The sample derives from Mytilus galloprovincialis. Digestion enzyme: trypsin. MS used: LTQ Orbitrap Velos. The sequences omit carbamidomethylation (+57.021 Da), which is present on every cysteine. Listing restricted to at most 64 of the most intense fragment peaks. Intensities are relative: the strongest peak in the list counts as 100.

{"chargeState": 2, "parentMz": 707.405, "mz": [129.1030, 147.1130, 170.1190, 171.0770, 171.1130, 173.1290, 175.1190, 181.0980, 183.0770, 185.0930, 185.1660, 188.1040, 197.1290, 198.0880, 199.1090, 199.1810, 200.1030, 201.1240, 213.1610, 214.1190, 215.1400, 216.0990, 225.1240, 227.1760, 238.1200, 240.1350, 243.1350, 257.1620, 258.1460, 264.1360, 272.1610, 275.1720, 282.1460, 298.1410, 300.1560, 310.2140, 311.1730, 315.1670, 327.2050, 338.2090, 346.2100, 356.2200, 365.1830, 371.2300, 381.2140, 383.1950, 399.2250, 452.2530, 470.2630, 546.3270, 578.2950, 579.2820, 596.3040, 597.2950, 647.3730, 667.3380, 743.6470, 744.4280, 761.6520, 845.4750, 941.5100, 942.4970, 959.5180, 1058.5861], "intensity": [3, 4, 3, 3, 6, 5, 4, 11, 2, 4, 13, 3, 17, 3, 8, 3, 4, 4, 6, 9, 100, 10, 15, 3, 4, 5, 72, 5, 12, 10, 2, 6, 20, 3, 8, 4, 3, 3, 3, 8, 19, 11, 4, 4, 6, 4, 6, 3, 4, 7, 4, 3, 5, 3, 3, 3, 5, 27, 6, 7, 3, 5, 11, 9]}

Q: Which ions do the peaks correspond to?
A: y1-H2O+ 129.10, y1+ 147.11, int VA 171.11, int TV-CO 173.13, int TP-H2O 181.10, int IV-CO 185.17, int NT-CO 188.10, int NT-H2O 198.09, int TP 199.11, int LI-CO 199.18, int AQ 200.10, int TV 201.12, int IV 213.16, int VN 214.12, a2+ 215.14, int NT 216.10, b2-H2O+ 225.12, int LI 227.18, b2+ 243.14, y2-H2O+ 257.16, y2-NH3+ 258.15, int TVA 272.16, y2+ 275.17, int TPT-H2O 282.15, int TPT 300.16, int VNT 315.17, int IVN 327.21, b3-H2O+ 338.21, y3+ 346.21, b3+ 356.22, int PTTV 399.23, int PTTVA 470.26, y5+ 546.33, y6+ 647.37, y7+ 744.43, y8+ 845.48, y9-H2O+ 941.51, y9-NH3+ 942.50, y9+ 959.52, y10+ 1058.59

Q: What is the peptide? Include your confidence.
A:
* ELIVNTPTTVAQK | very strong, 99%

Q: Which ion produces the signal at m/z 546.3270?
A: The ion observed at m/z 546.3270 is y5+. It represents the last 5 residues (TVAQK), charge 1+.

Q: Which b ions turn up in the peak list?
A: b2 and b3.

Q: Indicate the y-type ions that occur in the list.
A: y1, y2, y3, y5, y6, y7, y8, y9 and y10.

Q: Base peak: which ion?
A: The ion a2+ accounts for m/z 215.1400: the first 2 residues (EL), charge 1+, minus CO.